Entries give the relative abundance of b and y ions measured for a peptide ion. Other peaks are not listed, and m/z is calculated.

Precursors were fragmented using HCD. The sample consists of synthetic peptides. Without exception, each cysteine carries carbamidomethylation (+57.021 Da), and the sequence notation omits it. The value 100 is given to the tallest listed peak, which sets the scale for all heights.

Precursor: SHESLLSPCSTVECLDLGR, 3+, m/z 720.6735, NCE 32
[175.119,7] [y1]
[225.098,17] [b2]
[232.140,15] [y2]
[345.224,37] [y3]
[354.141,13] [b3]
[377.690,2] [b7++]
[426.217,3] [b8++]
[431.708,2] [y7++]
[441.173,12] [b4]
[460.251,25] [y4]
[481.242,2] [y8++]
[506.232,5] [b9++]
[554.257,22] [b5]
[573.336,17] [y5]
[667.341,38] [b6]
[703.824,22] [y12++]
[714.327,1] [b13++]
[733.366,46] [y6]
[747.340,2] [y13++]
[754.373,56] [b7]
[851.426,3] [b8]
[862.409,100] [y7]
[961.477,33] [y8]
[1011.456,5] [b9]
[1062.525,16] [y9]
[1098.488,1] [b10]
[1149.557,27] [y10]
[1199.536,1] [b11]
[1298.604,2] [b12]
[1309.588,6] [y11]
[1406.640,3] [y12]
[1427.647,2] [b13]

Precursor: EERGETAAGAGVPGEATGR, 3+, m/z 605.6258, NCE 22
[232.140,1] [y2]
[259.092,1] [b2]
[333.188,1] [y3]
[344.175,48] [y7++]
[387.175,1] [b7++]
[393.709,2] [y8++]
[404.225,1] [y4]
[415.194,1] [b3]
[422.693,1] [b8++]
[451.204,6] [b9++]
[457.738,1] [y10++]
[486.249,1] [y11++]
[486.723,9] [b10++]
[515.233,38] [b11++]
[521.767,1] [y12++]
[533.268,1] [y5]
[564.768,18] [b12++]
[590.289,3] [y6]
[601.258,1] [b5]
[613.294,1] [b13++]
[687.342,100] [y7]
[702.305,1] [b6]
[706.326,1] [b15++]
[741.845,1] [b16++]
[773.342,2] [b7]
[786.410,2] [y8]
[843.432,6] [y9]
[844.380,3] [b8]
[901.401,3] [b9]
[914.469,1] [y10]
[971.490,1] [y11]
[972.438,3] [b10]
[1029.460,25] [b11]
[1128.528,16] [b12]

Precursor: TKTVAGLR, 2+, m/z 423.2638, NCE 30
[175.119,40] [y1]
[230.150,24] [b2]
[288.203,4] [y2]
[331.198,7] [b3]
[336.208,3] [b7++]
[345.224,6] [y3]
[372.740,7] [y7++]
[416.262,12] [y4]
[515.330,19] [y5]
[558.325,23] [b6]
[616.378,100] [y6]

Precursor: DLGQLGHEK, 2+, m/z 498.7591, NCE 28
[147.113,17] [y1]
[229.118,39] [b2]
[276.155,11] [y2]
[286.140,9] [b3]
[356.193,3] [y6++]
[384.704,40] [y7++]
[413.214,4] [y3]
[414.198,13] [b4]
[441.246,26] [y8++]
[470.236,35] [y4]
[527.282,6] [b5]
[583.320,34] [y5]
[711.378,11] [y6]
[768.400,100] [y7]
[850.405,8] [b8]

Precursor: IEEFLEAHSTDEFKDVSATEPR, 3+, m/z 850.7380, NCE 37
[175.119,14] [y1]
[243.134,74] [b2]
[272.172,100] [y2]
[372.177,35] [b3]
[401.214,5] [y3]
[501.764,3] [y9++]
[502.262,12] [y4]
[519.245,13] [b4]
[573.299,20] [y5]
[575.299,3] [y10++]
[632.329,2] [b5]
[660.331,57] [y6]
[697.333,2] [y12++]
[759.400,54] [y7]
[791.373,11] [y14++]
[832.409,3] [b7]
[859.903,19] [y15++]
[874.427,62] [y8]
[895.421,11] [y16++]
[959.943,10] [y17++]
[969.468,4] [b8]
[1002.521,22] [y9]
[1016.485,8] [y18++]
[1056.500,2] [b9]
[1090.019,6] [y19++]
[1149.590,15] [y10]
[1154.540,4] [y20++]
[1219.061,2] [y21++]
[1272.574,2] [b11]
[1278.632,13] [y11]
[1393.659,10] [y12]
[1401.617,4] [b12]
[1494.707,9] [y13]
[1548.685,2] [b13]
[1581.739,19] [y14]
[1718.798,4] [y15]

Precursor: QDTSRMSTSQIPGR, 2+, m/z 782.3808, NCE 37
[175.119,29] [y1]
[329.193,42] [y3]
[657.368,12] [y6]
[660.838,100] [y12++]
[718.352,9] [y13++]
[758.416,10] [y7]
[845.448,10] [y8]
[976.488,29] [y9]
[1122.484,25] [b10]

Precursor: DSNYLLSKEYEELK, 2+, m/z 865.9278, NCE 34
[147.113,58] [y1]
[203.066,22] [b2]
[260.197,61] [y2]
[317.109,100] [b3]
[389.239,17] [y3]
[469.745,2] [y7++]
[480.173,83] [b4]
[513.261,4] [y8++]
[518.282,18] [y4]
[569.803,6] [y9++]
[593.257,22] [b5]
[607.290,1] [b10++]
[626.345,6] [y10++]
[681.345,24] [y5]
[706.341,6] [b6]
[707.877,7] [y11++]
[736.333,1] [b12++]
[764.898,3] [y12++]
[793.373,6] [b7]
[808.414,3] [y13++]
[810.388,19] [y6]
[921.468,1] [b8]
[938.483,13] [y7]
[1025.515,39] [y8]
[1050.510,5] [b9]
[1138.599,32] [y9]
[1213.573,1] [b10]
[1251.683,10] [y10]

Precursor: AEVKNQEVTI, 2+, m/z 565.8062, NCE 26
[132.102,17] [y1]
[201.087,30] [b2]
[233.150,100] [y2]
[300.155,6] [b3]
[332.218,4] [y3]
[400.201,28] [b7++]
[449.735,9] [b8++]
[500.259,42] [b9++]
[670.352,10] [b6]
[799.394,44] [b7]
[831.457,8] [y7]
[898.463,59] [b8]
[930.525,13] [y8]
[999.511,14] [b9]

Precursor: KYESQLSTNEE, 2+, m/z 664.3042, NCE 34
[148.060,100] [y1]
[277.103,28] [y2]
[292.166,17] [b2]
[318.653,4] [b5++]
[375.195,12] [b6++]
[391.146,25] [y3]
[418.711,9] [b7++]
[421.208,39] [b3]
[492.194,7] [y4]
[579.226,6] [y5]
[590.778,14] [b10++]
[636.299,40] [b5]
[692.310,2] [y6]
[749.383,56] [b6]
[836.415,21] [b7]
[937.463,12] [b8]
[1051.505,18] [b9]
[1180.548,3] [b10]

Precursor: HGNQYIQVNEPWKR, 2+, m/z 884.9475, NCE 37
[175.119,68] [y1]
[195.088,80] [b2]
[437.189,22] [b4]
[586.346,100] [y4]
[600.253,47] [b5]
[713.337,16] [b6]
[829.432,21] [y6]
[928.500,36] [y7]
[1056.558,42] [y8]
[1169.643,46] [y9]
[1332.706,18] [y10]

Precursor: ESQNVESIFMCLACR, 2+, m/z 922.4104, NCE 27
[175.119,10] [y1]
[335.150,9] [y2]
[406.187,24] [y3]
[558.252,23] [b5]
[679.301,23] [y5]
[810.342,33] [y6]
[957.410,100] [y7]
[1070.494,26] [y8]
[1157.526,57] [y9]
[1286.569,89] [y10]
[1385.637,15] [y11]
[1499.680,13] [y12]

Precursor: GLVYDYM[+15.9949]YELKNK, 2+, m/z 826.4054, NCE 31
[147.113,13] [y1]
[171.113,87] [b2]
[261.156,58] [y2]
[270.181,100] [b3]
[389.251,40] [y3]
[433.245,3] [b4]
[471.242,2] [y7++]
[502.335,47] [y4]
[548.271,9] [b5]
[552.773,21] [y8++]
[610.287,17] [y9++]
[631.377,23] [y5]
[691.818,64] [y10++]
[711.335,3] [b6]
[741.353,33] [y11++]
[794.441,58] [y6]
[941.476,26] [y7]
[1104.539,46] [y8]
[1219.566,63] [y9]
[1382.630,49] [y10]
[1481.698,8] [y11]